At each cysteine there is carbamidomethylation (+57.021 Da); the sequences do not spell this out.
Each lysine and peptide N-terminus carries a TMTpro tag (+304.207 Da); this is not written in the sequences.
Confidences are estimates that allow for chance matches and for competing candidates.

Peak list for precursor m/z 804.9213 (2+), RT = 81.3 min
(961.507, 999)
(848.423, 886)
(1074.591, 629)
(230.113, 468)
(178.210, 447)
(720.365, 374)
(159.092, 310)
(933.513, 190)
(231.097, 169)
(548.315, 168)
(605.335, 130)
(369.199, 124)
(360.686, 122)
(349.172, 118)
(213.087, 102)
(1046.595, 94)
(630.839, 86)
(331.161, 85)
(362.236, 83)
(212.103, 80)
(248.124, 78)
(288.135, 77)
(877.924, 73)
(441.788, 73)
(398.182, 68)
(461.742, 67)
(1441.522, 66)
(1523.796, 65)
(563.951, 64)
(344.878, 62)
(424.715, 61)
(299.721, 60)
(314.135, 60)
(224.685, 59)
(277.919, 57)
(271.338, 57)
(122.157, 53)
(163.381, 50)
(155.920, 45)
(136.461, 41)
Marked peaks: 248.124 [y2 +QT], 349.172 [y3 +T], 362.236 [b1 +G], 548.315 [b2 +W], 605.335 [b3 +G], 720.365 [b4 +D], 848.423 [b5 +Q], 961.507 [b6 +L], 1074.591 [b7 +I], 230.113 [y2-H2O], 231.097 [y2-NH3], 331.161 [y3-H2O], 933.513 [a6], 1046.595 [a7], 288.135 [int WT], 159.092 [Imm-W]
First choice: GWGDQLIWTQT (confidence 99%)
Bond coverage: 9 of 10; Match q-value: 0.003; Protein's organism: Mus musculus; Measured neutral mass: 1607.828 Da; Cleavage: one end was not made by the enzyme

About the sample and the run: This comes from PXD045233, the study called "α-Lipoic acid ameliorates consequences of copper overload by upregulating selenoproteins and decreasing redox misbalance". The sample comes from Mus musculus. Recorded for this sample: strain: 3T3-L1; material: preadipocytes; method: TMTpro labelling, no fractionation. Cleavage enzyme: trypsin. Fragment ions were generated by HCD.